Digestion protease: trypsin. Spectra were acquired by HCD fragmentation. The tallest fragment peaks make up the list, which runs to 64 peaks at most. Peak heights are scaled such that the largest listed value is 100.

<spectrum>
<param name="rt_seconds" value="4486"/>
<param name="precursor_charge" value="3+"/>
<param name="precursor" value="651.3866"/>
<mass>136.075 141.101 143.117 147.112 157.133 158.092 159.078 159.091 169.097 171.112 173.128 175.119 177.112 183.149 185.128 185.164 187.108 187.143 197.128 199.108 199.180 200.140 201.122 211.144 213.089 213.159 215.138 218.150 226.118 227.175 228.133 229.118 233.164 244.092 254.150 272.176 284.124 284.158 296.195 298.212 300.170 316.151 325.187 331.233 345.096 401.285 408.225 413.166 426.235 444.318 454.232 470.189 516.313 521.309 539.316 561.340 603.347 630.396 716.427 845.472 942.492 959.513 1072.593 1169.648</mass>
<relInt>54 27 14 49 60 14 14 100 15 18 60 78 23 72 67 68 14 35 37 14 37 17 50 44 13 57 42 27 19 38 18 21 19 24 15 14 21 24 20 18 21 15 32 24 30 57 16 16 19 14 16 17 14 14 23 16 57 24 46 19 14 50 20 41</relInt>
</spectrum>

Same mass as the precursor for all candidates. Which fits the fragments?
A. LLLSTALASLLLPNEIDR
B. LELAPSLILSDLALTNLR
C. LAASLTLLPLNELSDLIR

It's C: LAASLTLLPLNELSDLIR. Count the b and y ions that match: 3 for A, 1 for B and 10 for C.

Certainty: almost certain
Peak assignments: 157.133 is a2; 158.092 is y1-NH3; 175.119 is y1; 185.128 is b2; 316.151 is int LSD; 325.187 is b4-H2O; 401.285 is y3; 454.232 is int PLNE; 516.313 is y4; 539.316 is b6-H2O; 603.347 is y5; 716.427 is y6; 845.472 is y7; 942.492 is y8-NH3; 959.513 is y8; 1072.593 is y9; 1169.648 is y10